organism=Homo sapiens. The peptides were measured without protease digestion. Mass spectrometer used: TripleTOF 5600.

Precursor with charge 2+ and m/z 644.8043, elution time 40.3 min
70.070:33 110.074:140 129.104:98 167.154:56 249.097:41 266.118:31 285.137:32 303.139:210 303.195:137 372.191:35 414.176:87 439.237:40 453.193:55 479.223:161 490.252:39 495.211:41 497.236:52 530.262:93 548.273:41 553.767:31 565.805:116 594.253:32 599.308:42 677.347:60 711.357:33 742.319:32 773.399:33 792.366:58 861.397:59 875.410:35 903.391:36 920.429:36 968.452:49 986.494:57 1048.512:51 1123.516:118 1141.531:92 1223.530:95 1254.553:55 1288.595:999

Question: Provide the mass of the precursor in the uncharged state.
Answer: Subtract 1.00728 from the m/z and multiply the result by 2: 1287.594 Da.

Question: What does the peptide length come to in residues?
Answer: 10 residues.

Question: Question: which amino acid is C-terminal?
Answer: The residue is phenylalanine (F).

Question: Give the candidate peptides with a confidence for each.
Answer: {"[Gln->pyro-Glu]-QEKQDFVQHF": "99%"}

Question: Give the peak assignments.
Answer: 530.262 (y4); 677.347 (y5); 792.366 (y6); 920.429 (y7); 1048.512 (y8); 497.236 (b4); 1123.516 (b9); 285.137 (y2-H2O); 414.176 (y3-NH3); 903.391 (y7-NH3); 479.223 (b4-H2O); 594.253 (b5-H2O); 742.319 (b6-NH3); 968.452 (b8-H2O); 1288.595 (p); 110.074 (imm H)

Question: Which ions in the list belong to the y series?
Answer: y4, y5, y6, y7 and y8.

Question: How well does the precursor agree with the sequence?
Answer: Theoretical m/z 644.8015; mass error +4.4 ppm.

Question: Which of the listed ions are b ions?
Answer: b4 and b9.